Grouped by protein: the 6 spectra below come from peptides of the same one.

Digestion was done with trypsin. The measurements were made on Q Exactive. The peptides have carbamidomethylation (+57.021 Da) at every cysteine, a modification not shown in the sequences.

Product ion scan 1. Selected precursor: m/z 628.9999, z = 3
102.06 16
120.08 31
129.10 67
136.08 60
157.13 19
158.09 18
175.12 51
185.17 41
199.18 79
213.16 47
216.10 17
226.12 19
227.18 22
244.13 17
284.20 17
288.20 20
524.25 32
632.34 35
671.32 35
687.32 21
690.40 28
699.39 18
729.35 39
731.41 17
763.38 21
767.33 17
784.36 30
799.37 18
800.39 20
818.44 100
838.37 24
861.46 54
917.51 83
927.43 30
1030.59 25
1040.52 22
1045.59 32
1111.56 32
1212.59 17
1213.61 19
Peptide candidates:
- QNEALNNALVSVTNELR	0.99
Interpreted peaks:
immonium E	102.06
y1-NH3	158.09
y1	175.12
y2	288.20
y5	632.34
y6	731.41
b7-NH3	767.33
b7	784.36
y7	818.44
b8-NH3	838.37
y8	917.51
y9	1030.59
Probably mixed in: VLAIGNPFGLTR (2+), giving b2 213.16, b3 284.20, y6 690.40, y8 861.46, y10 1045.59

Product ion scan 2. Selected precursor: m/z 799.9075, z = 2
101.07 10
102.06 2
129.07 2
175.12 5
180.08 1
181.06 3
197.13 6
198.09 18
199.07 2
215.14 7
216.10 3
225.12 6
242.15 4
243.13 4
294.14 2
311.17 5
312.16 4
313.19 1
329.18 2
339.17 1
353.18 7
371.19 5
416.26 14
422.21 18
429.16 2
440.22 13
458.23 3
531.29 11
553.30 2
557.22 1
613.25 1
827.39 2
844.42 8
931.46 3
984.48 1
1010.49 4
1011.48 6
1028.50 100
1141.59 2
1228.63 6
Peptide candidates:
- ELQSIPSPTDDQIR	0.99
Interpreted peaks:
immonium Q	101.07
a1	102.06
y1	175.12
internal QS-H2O	198.09
a2	215.14
internal QS	216.10
b2-H2O	225.12
internal LQ	242.15
b2	243.13
internal LQS-H2O	311.17
internal LQS	329.18
b3-H2O	353.18
b3	371.19
y3	416.26
internal PTDD	429.16
b4-H2O	440.22
b4	458.23
y4	531.29
b5-H2O	553.30
internal PTDDQ	557.22
internal PSPTDD	613.25
y7-NH3	827.39
y7	844.42
y8	931.46
y9-H2O	1010.49
y9-NH3	1011.48
y9	1028.50
y10	1141.59
y11	1228.63

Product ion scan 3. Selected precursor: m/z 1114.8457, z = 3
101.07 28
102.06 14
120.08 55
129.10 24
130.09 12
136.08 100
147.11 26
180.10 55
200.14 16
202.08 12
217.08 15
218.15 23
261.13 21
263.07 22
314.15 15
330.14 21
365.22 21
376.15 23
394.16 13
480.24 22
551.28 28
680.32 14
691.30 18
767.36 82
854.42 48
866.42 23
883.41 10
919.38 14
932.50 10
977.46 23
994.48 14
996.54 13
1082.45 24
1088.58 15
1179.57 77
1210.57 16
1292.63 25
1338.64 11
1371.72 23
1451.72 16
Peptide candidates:
- IM[Oxidation]DSEVNNYFTEYVSNQLGQQVSEADFAK	0.99
Interpreted peaks:
immonium Q	101.07
immonium E	102.06
immonium F	120.08
y1-H2O	129.10
y1-NH3	130.09
immonium Y	136.08
y1	147.11
y2-H2O	200.14
internal SN	202.08
internal SE	217.08
y2	218.15
b2	261.13
internal M[Oxidation]D	263.07
internal GQQ	314.15
internal SNQ	330.14
y3	365.22
b3	376.15
y4	480.24
y5	551.28
y6	680.32
b6	691.30
y7	767.36
y8	866.42
b8	919.38
y9-NH3	977.46
y9	994.48
b9	1082.45
y11	1179.57
y12	1292.63

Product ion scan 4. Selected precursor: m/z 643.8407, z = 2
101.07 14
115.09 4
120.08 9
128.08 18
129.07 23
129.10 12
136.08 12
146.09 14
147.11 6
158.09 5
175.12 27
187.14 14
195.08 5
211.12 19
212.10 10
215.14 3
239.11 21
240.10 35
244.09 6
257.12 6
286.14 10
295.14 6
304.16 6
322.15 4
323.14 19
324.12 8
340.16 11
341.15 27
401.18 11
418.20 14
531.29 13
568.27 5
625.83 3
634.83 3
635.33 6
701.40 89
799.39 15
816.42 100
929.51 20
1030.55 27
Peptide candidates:
- QQTLDGLINER	0.99
Interpreted peaks:
a1	101.07
y1-NH3	158.09
y1	175.12
internal TL-CO	187.14
internal TL	215.14
b2-H2O	239.11
b2-NH3	240.10
internal NE	244.09
b2	257.12
internal LDG	286.14
y2	304.16
b3-H2O	340.16
b3-NH3	341.15
y3-NH3	401.18
y3	418.20
y4	531.29
b5-H2O	568.27
parent-H2O²⁺	634.83
parent-NH3²⁺	635.33
y6	701.40
y7-NH3	799.39
y7	816.42
y8	929.51
y9	1030.55

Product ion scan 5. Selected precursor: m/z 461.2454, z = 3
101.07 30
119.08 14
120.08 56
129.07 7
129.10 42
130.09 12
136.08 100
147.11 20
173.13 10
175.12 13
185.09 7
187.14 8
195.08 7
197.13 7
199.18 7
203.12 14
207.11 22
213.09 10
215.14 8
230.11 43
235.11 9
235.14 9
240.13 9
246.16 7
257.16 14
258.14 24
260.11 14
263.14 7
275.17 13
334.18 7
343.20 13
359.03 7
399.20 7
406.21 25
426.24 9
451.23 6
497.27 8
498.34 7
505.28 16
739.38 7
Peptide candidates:
- TQLTAQAYVMQK	0.99
Interpreted peaks:
y1-H2O	129.10
y1-NH3	130.09
immonium Y	136.08
y1	147.11
internal LT-CO	187.14
internal LT-H2O	197.13
internal AY-CO	207.11
b2-NH3	213.09
internal LT	215.14
b2	230.11
internal AY	235.11
internal YV-CO	235.14
y2-H2O	257.16
y2-NH3	258.14
internal MQ	260.11
internal YV	263.14
y2	275.17
internal AYV	334.18
b3	343.20
y3	406.21
b4-H2O	426.24
b5-H2O	497.27
y4	505.28
y6	739.38

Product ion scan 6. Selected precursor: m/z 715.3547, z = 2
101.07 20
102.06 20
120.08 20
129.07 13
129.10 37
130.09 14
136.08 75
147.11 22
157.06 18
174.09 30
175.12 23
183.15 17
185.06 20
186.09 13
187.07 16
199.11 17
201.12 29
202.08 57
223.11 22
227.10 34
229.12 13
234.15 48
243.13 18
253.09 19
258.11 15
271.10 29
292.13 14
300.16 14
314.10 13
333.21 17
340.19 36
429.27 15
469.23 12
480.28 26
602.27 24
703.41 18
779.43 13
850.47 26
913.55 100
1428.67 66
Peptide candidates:
- NSSYQAGEIFVSK	0.99
Interpreted peaks:
immonium Q	101.07
immonium E	102.06
immonium F	120.08
y1-H2O	129.10
y1-NH3	130.09
immonium Y	136.08
y1	147.11
a2	174.09
b2-NH3	185.06
b2	202.08
y2	234.15
internal AGE	258.11
b3-H2O	271.10
internal GEI	300.16
y3	333.21
y4	480.28
y7	779.43
y8	850.47

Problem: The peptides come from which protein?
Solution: PpiC domain-containing protein (HMPREF9195_00652, A0AA87NS34, Treponema medium).

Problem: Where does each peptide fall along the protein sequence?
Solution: QQTLDGLINER (65-75), IMDSEVNNYFTEYVSNQLGQQVSEADFAK (88-116), TQLTAQAYVMQK (147-158), ELQSIPSPTDDQIR (162-175), NSSYQAGEIFVSK (236-248), QNEALNNALVSVTNELR (325-341).

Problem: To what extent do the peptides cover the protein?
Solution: Together they cover 96 out of 361 residues (27%).